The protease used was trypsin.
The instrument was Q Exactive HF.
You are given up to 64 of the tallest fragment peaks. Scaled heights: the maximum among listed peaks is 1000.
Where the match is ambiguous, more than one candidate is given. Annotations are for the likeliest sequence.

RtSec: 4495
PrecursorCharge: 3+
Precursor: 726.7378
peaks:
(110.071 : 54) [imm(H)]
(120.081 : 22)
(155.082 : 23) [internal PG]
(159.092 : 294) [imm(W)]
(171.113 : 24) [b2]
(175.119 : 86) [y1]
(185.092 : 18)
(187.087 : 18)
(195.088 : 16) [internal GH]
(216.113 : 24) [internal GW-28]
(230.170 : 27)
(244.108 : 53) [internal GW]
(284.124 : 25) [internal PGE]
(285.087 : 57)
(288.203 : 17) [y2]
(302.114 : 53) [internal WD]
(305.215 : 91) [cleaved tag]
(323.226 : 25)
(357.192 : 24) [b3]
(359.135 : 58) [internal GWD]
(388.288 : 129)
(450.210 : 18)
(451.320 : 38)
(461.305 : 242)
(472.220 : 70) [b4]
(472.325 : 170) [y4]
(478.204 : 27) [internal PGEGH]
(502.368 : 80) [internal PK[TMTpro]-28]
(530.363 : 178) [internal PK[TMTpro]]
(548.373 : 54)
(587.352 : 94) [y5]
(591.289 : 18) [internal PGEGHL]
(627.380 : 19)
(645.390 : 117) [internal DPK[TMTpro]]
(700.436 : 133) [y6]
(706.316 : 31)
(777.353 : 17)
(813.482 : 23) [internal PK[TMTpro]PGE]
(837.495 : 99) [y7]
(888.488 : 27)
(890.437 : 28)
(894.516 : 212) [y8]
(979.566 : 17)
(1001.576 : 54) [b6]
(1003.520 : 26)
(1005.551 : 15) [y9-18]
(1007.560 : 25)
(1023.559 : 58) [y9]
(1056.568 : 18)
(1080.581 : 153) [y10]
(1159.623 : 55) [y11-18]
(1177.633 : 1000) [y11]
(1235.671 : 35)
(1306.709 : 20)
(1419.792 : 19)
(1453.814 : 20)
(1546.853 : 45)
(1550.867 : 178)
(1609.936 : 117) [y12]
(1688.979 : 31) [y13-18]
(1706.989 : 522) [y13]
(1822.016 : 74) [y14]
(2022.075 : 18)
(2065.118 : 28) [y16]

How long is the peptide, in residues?
It contains 17 residues.

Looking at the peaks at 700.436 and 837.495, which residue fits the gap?
The interval measures 137.059 and matches histidine (H), residue mass 137.059.

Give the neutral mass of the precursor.
First m/z − 1.00728, then × 3: 2177.192 Da.

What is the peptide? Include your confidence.
LGWDPK[TMTpro]PGEGHLDALLR 99%

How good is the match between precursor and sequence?
Theoretical m/z 726.7379; mass error -0.1 ppm.

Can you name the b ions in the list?
b2, b3, b4 and b6.

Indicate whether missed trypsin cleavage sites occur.
No site was missed.

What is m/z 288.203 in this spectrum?
The m/z 288.203 peak is y2, meaning the last 2 residues (LR), charge 1+.